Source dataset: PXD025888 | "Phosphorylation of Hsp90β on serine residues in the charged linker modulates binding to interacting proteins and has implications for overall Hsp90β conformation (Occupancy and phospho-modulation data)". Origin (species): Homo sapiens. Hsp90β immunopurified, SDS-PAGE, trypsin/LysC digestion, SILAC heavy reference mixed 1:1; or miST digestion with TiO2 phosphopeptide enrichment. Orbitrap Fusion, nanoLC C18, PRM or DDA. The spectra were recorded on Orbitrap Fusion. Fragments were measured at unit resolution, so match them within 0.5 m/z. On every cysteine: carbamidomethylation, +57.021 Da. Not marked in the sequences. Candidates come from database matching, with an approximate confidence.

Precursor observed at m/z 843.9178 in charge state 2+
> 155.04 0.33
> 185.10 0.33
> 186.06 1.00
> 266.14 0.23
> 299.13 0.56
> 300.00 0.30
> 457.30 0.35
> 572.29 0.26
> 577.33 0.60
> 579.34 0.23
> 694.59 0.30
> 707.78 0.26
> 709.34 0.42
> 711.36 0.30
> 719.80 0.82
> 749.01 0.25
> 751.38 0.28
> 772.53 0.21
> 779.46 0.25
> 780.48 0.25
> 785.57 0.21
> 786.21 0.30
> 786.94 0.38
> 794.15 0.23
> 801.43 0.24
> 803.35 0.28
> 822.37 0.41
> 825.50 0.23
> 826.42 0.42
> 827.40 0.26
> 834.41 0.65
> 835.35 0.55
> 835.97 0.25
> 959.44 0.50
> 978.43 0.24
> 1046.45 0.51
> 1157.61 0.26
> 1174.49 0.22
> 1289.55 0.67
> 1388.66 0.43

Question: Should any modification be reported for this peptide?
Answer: Yes. To be listed: a heavy SILAC label on K15.

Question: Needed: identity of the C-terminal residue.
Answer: Lysine, written K.

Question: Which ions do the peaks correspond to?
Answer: y1 (155.04), y4 (457.30), y5 (572.29), y6 (709.34), y7 (822.37), y8 (959.44), y9 (1046.45), y10 (1174.49), y11 (1289.55), y12 (1388.66), y13++ (751.38), b2 (186.06), b3 (299.13), b9 (978.43), y2-NH3 (266.14), b7-NH3 (711.36)

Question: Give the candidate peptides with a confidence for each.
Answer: ANIVDQSHLHDSSQK[+8.0142], 0.99

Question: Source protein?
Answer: Phosphoinositide 3-kinase regulatory subunit 4 (PIK3R4, Q99570), residues 802 to 816.

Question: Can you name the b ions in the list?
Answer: b2, b3 and b9.

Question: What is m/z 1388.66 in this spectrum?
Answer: What appears at m/z 1388.66 is y12, namely the last 12 residues (VDQSHLHDSSQK), charge 1+.

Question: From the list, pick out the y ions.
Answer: y1, y4, y5, y6, y7, y8, y9, y10, y11, y12 and y13.